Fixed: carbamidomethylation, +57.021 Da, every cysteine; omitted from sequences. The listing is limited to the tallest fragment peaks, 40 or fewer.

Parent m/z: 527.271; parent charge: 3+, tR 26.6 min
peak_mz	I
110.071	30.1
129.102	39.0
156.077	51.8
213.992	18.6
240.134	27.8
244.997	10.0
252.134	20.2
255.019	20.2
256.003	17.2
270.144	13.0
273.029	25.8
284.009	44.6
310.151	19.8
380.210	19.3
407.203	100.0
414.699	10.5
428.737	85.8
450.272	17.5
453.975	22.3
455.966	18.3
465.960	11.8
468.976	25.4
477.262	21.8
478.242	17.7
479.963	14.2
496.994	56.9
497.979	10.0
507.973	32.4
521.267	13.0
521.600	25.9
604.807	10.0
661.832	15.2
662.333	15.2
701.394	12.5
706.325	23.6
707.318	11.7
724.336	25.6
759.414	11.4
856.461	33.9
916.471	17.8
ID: EKNSQHPPALAPPGH
Probability: 99%
Other candidates: -
Calculated monoisotopic mass: 1578.7903 Da; Share of listed intensity explained: 53%; Bonds covered: 8 of 14; Species: Homo sapiens; Precursor neutral mass: 1578.791 Da; Stretches of unproven order: E1-K2, S4-H6, P8-L10, P13-G14
Fragment matches: {"imm(H)": 110.07, "y(1)": 156.08, "b(2)-H2O": 240.13, "internal PPG": 252.13, "y(3)": 310.15, "y(8) 2+": 380.21, "y(4)": 407.20, "y(9) 2+": 428.74, "internal PPALA": 450.27, "y(5)": 478.24, "prec-H2O 3+": 521.27, "y(12) 2+": 604.81, "y(13) 2+": 661.83, "y(13) 2+ iso1": 662.33, "b(6)-H2O": 706.33, "b(6)": 724.34, "y(8)": 759.41, "y(9)": 856.46}

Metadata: The sample is from Homo sapiens. The spectra were recorded with HCD fragmentation.